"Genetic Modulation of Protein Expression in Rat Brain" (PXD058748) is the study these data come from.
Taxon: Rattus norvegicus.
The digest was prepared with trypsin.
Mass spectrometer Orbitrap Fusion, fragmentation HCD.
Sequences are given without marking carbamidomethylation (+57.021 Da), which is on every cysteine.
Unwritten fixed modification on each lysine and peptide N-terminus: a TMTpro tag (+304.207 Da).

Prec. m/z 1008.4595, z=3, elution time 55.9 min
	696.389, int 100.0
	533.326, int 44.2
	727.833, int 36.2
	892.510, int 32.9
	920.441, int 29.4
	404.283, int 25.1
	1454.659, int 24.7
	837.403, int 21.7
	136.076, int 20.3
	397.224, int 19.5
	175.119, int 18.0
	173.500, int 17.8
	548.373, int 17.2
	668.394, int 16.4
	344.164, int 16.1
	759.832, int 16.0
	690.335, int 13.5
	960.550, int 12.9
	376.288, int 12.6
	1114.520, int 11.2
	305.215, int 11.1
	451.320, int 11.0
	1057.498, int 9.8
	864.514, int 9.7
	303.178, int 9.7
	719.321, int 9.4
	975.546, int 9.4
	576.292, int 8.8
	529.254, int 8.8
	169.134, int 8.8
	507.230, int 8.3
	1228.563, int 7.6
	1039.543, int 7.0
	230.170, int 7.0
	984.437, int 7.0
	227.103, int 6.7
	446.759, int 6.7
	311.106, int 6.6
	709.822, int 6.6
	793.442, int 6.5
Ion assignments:
y1+	175.119
y2+	303.178
y4+	576.292
y5+	690.335
y6+	837.403
y7+	984.437
y12++	759.832
b1+	404.283
b2+	533.326
b3+	696.389
b4+	793.442
b5+	892.510
b6+	1039.543
y7-CH4SO+	920.441
y8-CH4SO+	1057.498
y9-CH4SO+	1114.520
y10-CH4SO+	1228.563
y12-CH4SO+	1454.659
y12-CH4SO++	727.833
b6-CH4SO+	975.546
a1+	376.288
a3+	668.394
a5+	864.514
int(PE)	227.103
int(M[+15.9949]Y)	311.106
int(PVM[+15.9949])	344.164
int(YPVM[+15.9949])	507.230
imm. Y	136.076
cleaved tag	305.215
Assignment: VEYPVM[+15.9949]YSTDPENGHM[+15.9949]FNCIQR - 99%
Modified residues: oxidation on M6 and oxidation on M16
Chemical formula: C124[13C]7H196N32[15N]2O42S3
Calculated monoisotopic mass: 3022.3584 Da
Error: -0.6 ppm
Matched intensity: 81%
From protein: Microsomal glutathione S-transferase 3 (Mgst3, D4ADS4)
Taxon: Rattus norvegicus
Precursor neutral mass: 3022.357 Da